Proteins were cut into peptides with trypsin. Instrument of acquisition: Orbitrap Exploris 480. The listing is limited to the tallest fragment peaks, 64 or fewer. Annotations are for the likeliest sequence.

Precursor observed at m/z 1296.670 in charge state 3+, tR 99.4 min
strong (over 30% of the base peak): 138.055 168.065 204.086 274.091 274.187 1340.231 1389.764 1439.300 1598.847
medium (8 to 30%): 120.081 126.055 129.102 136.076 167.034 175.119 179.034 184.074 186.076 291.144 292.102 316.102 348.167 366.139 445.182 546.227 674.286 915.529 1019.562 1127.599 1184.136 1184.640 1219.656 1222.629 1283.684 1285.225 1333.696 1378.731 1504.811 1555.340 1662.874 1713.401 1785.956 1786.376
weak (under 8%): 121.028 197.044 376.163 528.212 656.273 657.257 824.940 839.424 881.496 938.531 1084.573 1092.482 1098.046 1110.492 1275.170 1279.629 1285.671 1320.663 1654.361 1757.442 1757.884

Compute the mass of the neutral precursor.
Neutral mass = 3 × (m/z − 1.00728) = 3886.988 Da.

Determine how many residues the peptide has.
The peptide has 37 residues.

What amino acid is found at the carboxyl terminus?
R, arginine.

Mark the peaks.
175.119: y_1 +R, 274.187: y_2 +V, 915.529: y_8, 1184.640: y_11 +PGD, 1378.731: y_13 +PP, 824.940: y_15^2+ +NR, 881.496: y_16^2+ +I, 1019.562: y_18^2+ +YL, 1127.599: y_20^2+ +SE, 1184.136: y_21^2+ +L, 1219.656: y_22^2+ +A, 1283.684: y_23^2+ +Q, 1340.231: y_24^2+ +L, 1389.764: y_25^2+ +V, 1439.300: y_26^2+ +V, 1504.811: y_27^2+ +M, 1555.340: y_28^2+ +T, 1598.847: y_29^2+ +S, 1662.874: y_30^2+ +Q, 1713.401: y_31^2+ +T, 376.163: b_5, 1110.492: b_12, 1275.170: y_23-17^2+, 1654.361: y_30-17^2+, 445.182: b_6-18, 546.227: b_7-18, 674.286: b_8-18, 1092.482: b_12-18, 348.167: a_5, 120.081: immonium F, 136.076: immonium Y

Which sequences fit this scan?
GGGFGSTQSTMVVLQALSEYLINRPPPGDLSLNVDVR, very strong, 99%

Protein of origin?
Complement component c3b, tandem duplicate 1 (LOC127354096, A0A8C4GSL5), residues 1381 to 1417.

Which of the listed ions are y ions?
y1, y2, y8, y11, y13, y15, y16, y18, y20, y21, y22, y23, y24, y25, y26, y27, y28, y29, y30 and y31.